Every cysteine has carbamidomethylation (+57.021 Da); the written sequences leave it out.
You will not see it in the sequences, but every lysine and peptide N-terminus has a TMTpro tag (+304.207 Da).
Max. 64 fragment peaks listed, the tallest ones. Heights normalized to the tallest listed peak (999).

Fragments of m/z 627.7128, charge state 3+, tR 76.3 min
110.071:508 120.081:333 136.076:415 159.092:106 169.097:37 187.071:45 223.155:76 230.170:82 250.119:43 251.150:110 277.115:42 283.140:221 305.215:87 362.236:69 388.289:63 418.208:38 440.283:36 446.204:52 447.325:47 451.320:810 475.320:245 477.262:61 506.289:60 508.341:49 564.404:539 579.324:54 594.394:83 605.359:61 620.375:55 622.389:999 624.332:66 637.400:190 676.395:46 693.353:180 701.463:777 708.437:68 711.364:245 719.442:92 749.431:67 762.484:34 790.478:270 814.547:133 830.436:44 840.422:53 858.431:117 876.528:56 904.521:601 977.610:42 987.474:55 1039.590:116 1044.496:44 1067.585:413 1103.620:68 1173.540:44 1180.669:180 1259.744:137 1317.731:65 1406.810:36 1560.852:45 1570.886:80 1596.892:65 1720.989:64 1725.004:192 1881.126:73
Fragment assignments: {"y1 +K": 451.320, "y2 +L": 564.404, "y3 +H": 701.463, "y4 +I": 814.547, "y5 +Y": 977.610, "y8 +PAN": 1259.744, "y9 +F": 1406.810, "b1 +G": 362.236, "b2 +L": 475.320, "b3 +F": 622.389, "b4 +P": 719.442, "b5 +A": 790.478, "b6 +N": 904.521, "b7 +Y": 1067.585, "b8 +I": 1180.669, "b9 +H": 1317.731, "a2": 447.325, "a3": 594.394, "a5": 762.484, "a6": 876.528, "a7": 1039.590, "precursor": 1881.126, "PA internal": 169.097, "IH-CO internal": 223.155, "IH internal": 251.150, "PAN internal": 283.140, "PANY internal": 446.204, "imm H": 110.071, "imm F": 120.081, "imm Y": 136.076, "cleaved tag": 305.215}
Best hit: GLFPANYIHLK [secure, 99%]
Modifications: only the fixed ones
Calculated mass: 1880.1169 Da
Cleavages seen: 10 of 10
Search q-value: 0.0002
Neutral mass: 1880.117 Da
Order not fixed by the main ion series: none
Probable co-eluting peptide: GDFSFEGEAWK/3 at m/z 627.66, with b2 477.262, b3 624.332, y2 637.400, y3 708.437, b4 711.364, b5 858.431, b6 987.474, b7 1044.496, b8 1173.540

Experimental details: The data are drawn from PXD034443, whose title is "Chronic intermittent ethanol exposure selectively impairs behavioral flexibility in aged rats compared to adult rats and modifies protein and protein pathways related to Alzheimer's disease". Sampled organism(s): Rattus norvegicus. Sample conditions: material: hippocampus; time: young adult (8 weeks old at start); tmt mix: ethanol gavage and water gavage rats; fraction: 23. Proteins were digested with trypsin. The mass spectrometer was Q Exactive HF.